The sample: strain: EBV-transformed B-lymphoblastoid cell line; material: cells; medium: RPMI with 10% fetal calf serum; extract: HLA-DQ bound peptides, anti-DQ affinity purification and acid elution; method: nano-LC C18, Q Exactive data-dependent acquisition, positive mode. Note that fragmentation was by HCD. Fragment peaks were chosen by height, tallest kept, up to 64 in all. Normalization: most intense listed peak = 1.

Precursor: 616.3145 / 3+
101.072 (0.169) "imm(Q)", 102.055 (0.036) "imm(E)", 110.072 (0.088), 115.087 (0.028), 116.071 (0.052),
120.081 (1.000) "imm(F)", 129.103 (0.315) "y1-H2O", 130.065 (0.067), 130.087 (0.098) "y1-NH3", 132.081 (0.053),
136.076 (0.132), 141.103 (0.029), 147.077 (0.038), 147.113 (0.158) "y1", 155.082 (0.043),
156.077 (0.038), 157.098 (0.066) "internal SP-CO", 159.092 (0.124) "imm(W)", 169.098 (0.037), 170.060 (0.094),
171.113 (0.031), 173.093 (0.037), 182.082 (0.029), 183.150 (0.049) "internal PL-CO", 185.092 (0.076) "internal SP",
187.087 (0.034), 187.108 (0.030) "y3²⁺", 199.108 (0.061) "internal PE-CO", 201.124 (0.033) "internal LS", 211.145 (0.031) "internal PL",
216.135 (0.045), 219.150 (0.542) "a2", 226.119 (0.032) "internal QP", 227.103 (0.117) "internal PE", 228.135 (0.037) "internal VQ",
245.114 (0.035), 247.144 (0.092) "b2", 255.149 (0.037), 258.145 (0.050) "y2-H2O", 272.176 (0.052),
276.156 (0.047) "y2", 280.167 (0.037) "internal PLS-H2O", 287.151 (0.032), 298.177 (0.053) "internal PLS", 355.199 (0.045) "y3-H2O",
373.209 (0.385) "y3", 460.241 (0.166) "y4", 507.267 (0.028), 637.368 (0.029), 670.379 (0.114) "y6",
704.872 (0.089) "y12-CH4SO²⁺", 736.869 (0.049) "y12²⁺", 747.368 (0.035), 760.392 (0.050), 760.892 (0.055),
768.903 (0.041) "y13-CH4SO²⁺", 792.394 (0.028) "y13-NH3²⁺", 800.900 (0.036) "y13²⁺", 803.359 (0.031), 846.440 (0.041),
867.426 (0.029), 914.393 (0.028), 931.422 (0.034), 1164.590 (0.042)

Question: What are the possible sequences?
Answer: FVQWM(ox)QRGQPLSPEK (prob. 99%)

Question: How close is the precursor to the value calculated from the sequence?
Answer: By calculation the m/z is 616.3138, which means an error of +1.1 ppm.